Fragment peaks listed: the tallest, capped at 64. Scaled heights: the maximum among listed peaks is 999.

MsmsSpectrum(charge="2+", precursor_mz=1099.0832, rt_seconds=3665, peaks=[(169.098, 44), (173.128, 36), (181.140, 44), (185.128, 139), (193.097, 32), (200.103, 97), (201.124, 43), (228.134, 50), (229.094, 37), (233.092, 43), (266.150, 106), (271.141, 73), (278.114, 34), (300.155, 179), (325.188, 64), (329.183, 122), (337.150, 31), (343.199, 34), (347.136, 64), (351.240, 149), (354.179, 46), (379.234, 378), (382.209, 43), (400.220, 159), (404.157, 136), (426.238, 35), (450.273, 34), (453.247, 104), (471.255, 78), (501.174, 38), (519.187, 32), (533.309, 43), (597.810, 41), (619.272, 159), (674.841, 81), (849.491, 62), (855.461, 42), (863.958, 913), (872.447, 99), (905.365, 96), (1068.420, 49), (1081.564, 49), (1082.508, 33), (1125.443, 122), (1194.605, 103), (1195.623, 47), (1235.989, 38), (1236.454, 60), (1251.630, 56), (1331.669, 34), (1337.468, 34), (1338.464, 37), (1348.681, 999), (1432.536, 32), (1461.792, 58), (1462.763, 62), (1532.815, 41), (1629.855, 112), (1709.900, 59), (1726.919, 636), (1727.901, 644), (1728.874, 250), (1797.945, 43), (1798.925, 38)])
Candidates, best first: {"TVQAAPPALPGPPGAPVNMYSR[Label:13C(6)]": "99%"}
PTMs: a heavy SILAC label on R22
Mass error: +2.8 ppm
Share of listed intensity explained: 63%
Bond coverage: 11 of 21
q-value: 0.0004
From protein: Protein transport protein Sec16A (SEC16A, O15027)
Species: Homo sapiens
Peak assignments:
- y(13), 1348.68
- y(17)²⁺, 863.96
- y(17), 1726.92
- internal-PPAL, 379.23
- b(4), 400.22
- internal-AL, 185.13
- b(3), 329.18
- y(16), 1629.86
- internal-APP, 266.15
- b(5)-H2O, 453.25
- y(11), 1194.61
- y(7), 872.45
- internal-QA, 200.10
- y(13)²⁺, 674.84
- b(5), 471.26
- internal-QAA, 271.14
- internal-GAPV, 325.19
- b(9), 849.49
- y(12), 1251.63
- internal-VQ, 228.13
- internal-AP, 169.10
- y(1), 181.14
- y(18), 1797.95
- b(4)-H2O, 382.21
- b(2), 201.12
- internal-PPALPG, 533.31
- y(11)²⁺, 597.81
- y(15), 1532.82
- a(2), 173.13

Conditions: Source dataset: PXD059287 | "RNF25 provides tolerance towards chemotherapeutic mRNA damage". The sample derives from Homo sapiens. SILAC HAP1 lysates (RIPA, 500 mM NaCl, sonication) pooled 1:1:1, acetone precipitated, trypsin digested; diGly antibody or TiO2 enrichment, SCX fractionation, StageTips; nanoLC C18 55 cm, DDA top15 HCD on Orbitrap. Conditions of this sample: strain: HAP1; material: cells; dose: 5 µM; time: 4 hours; extract: diGly (ubiquitin remnant) peptide enrichment. Cleaved with trypsin. Fragmentation: HCD; instrument: Q Exactive Plus.